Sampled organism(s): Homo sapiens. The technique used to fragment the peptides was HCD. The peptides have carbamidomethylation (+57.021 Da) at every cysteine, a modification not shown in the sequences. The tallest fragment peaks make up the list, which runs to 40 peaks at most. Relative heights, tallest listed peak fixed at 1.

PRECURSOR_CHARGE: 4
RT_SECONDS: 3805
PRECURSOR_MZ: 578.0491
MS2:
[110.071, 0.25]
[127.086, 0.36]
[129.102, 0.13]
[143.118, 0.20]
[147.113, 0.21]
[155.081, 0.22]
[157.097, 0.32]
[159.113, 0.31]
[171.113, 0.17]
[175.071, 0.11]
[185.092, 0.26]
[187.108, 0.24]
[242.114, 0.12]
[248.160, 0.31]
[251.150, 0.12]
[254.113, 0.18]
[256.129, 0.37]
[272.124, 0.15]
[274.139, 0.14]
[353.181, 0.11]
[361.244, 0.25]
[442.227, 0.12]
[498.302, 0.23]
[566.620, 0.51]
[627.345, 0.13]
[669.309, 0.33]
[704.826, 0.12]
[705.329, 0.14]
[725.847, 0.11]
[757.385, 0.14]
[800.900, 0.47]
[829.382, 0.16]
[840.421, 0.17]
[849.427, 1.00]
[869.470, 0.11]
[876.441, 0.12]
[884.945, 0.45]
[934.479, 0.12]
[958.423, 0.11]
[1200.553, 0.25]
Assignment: LGPSSVAPSFRPEDELEHLTK
Confidence in the match: high
PTMs: none; Molecular formula: C102H161N27O34; Monoisotopic mass: 2308.1699 Da; Explained intensity: 84%; Protein: Lipoma-preferred partner (LPP, Q93052)
Fragment assignments: 110.07: Imm-H, 127.09: GP-CO internal, 129.10: y1-H2O+, 143.12: a2+, 147.11: y1+, 155.08: GP internal, 157.10: PS-CO internal, 159.11: SV-CO internal, 171.11: b2+, 175.07: SS internal, 185.09: PS internal, 187.11: SV internal, 242.11: GPS internal, 248.16: y2+, 251.15: HL internal, 254.11: PSS-H2O internal, 256.13: APS internal, 272.12: PSS internal, 274.14: SSV internal, 361.24: y3+, 442.23: b5+, 498.30: y4+, 566.62: y14+++, 627.35: y5+, 757.39: y12++, 800.90: y13++, 840.42: y14-H2O++, 849.43: y14++, 869.47: y7+, 884.95: y15++, 934.48: y16++